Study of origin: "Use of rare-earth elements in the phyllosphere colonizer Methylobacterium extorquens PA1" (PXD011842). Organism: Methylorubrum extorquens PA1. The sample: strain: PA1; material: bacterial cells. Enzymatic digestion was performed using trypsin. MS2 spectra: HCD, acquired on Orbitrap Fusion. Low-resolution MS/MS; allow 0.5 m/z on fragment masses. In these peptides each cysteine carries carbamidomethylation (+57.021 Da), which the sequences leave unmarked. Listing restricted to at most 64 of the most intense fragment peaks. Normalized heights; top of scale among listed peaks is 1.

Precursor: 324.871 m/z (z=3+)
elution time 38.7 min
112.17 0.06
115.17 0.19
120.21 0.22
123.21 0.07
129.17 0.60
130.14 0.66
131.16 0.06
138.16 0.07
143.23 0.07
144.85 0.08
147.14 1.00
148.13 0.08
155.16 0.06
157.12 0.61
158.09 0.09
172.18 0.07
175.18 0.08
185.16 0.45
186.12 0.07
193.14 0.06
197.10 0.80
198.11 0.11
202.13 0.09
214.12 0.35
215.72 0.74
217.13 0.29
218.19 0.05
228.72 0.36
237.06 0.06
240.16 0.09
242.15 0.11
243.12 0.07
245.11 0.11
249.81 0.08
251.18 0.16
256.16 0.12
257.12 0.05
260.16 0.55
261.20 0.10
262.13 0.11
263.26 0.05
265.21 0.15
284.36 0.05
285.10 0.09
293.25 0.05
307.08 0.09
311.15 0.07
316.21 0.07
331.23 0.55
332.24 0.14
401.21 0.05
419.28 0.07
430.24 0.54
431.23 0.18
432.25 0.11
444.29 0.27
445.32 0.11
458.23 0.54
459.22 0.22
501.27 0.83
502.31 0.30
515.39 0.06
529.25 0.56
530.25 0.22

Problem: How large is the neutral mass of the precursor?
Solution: 971.591 Da [(m/z − 1.00728) × 3].

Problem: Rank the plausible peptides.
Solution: GRPFALALK (very high, 99%)

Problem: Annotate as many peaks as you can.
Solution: 147.14 y1+; 197.10 b2-NH3+; 214.12 b2+; 242.15 y2-H2O+; 256.16 b5-H2O++; 260.16 y2+; 265.21 b5++; 311.15 b3+; 331.23 y3+; 444.29 y4+; 445.32 y4+ isotope; 458.23 b4+ or y8++; 515.39 y5+; 529.25 b5+; 530.25 b5+ isotope

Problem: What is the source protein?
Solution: Nonribosomal peptide synthetase MxaA (BK022_27465, A0A1S1NPF9), residues 201 to 209.